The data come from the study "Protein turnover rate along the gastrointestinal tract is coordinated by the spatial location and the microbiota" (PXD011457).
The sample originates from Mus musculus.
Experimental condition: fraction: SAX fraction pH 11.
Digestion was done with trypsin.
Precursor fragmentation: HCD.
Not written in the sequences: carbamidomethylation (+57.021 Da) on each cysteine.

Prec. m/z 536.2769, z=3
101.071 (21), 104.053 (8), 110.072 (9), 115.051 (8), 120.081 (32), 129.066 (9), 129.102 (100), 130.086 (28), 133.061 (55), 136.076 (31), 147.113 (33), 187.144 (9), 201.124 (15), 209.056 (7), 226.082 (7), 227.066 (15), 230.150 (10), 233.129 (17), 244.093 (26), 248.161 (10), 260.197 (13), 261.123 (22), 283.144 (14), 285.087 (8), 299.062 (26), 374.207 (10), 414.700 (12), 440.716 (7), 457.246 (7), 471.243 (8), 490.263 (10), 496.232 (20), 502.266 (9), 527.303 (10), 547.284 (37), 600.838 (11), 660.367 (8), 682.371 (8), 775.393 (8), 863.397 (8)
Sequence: DQYFMQRHQLLK (99%)
Mods: none | Elemental formula: C72H111N21O19S | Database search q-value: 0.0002 | Protein: STE20-like serine/threonine-protein kinase (Slk, O54988) | Taxon: Mus musculus | Observed mass: 1605.809 Da | Order taken from the database: D1-Q2, M5-Q9
Peak assignments: 101.071 Imm-Q; 104.053 Imm-M; 110.072 Imm-H; 120.081 Imm-F; 129.102 y1-18; 130.086 y1-17; 136.076 Imm-Y; 147.113 y1; 187.144 y3^2+; 226.082 b2-18; 227.066 b2-17; 244.093 b2; 260.197 y2; 527.303 y8^2+; 600.838 y9^2+; 682.371 y10^2+
Further peaks fit a co-eluting peptide: TKPYIQVDIGGGQTK/3 at m/z 535.63, with 230.150 b2; 248.161 y2; 490.263 b4; 547.284 y6; 660.367 y7; 775.393 y8